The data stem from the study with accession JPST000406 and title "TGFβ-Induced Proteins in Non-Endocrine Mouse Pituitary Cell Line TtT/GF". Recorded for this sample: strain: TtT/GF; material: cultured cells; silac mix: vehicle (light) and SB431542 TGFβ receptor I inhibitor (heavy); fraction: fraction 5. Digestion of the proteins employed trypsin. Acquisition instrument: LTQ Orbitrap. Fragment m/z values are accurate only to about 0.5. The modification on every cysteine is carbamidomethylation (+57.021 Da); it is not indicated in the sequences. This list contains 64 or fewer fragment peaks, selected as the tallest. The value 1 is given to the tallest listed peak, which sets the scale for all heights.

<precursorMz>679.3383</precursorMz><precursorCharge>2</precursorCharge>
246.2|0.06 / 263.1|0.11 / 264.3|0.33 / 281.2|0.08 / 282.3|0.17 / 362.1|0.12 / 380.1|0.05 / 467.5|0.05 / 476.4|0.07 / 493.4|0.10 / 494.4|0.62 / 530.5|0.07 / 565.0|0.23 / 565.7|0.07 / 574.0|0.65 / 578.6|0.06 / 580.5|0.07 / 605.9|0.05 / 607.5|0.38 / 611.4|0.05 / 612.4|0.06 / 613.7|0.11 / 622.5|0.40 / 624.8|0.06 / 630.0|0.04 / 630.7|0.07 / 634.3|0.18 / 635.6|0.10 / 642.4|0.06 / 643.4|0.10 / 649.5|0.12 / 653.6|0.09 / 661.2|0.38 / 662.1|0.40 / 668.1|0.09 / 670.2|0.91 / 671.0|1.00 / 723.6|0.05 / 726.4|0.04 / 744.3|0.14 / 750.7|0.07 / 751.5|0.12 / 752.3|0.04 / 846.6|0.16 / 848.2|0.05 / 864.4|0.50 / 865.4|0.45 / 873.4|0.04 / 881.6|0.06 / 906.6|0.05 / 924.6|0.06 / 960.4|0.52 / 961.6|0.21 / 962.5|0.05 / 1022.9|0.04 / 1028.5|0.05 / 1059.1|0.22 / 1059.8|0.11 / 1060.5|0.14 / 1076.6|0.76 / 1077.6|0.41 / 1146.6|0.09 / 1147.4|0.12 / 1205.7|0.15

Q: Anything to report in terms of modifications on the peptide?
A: Yes, the peptide has a heavy SILAC label on K12.

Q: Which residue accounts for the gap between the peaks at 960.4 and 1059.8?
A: For a gap of 99.4, the match is valine (V), with residue mass 99.1.

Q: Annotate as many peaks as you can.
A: 670.2: precursor-H2O 2+; 1076.6: b10; 574.0: y10 2+; 494.4: y4; 960.4: y8; 864.4: b8; 1077.6: b10 13C; 622.5: y11 2+; 607.5: y5; 565.0: y10-H2O 2+; 282.3: y2; 846.6: b8-H2O; 1205.7: b11; 744.3: y6; 751.5: b7; 1059.8: y9; 1146.6: y10; 281.2: b3-H2O; 476.4: y4-H2O; 752.3: b7 13C; 873.4: y7; 726.4: y6-H2O

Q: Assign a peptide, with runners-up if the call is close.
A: NPSVSEHLPDEK[Label:13C(6)] (prob. 0.99)

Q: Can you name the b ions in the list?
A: b7, b8, b10 and b11.

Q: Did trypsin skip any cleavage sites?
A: No missed cleavages.

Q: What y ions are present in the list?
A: y2, y4, y5, y6, y7, y8, y9, y10 and y11.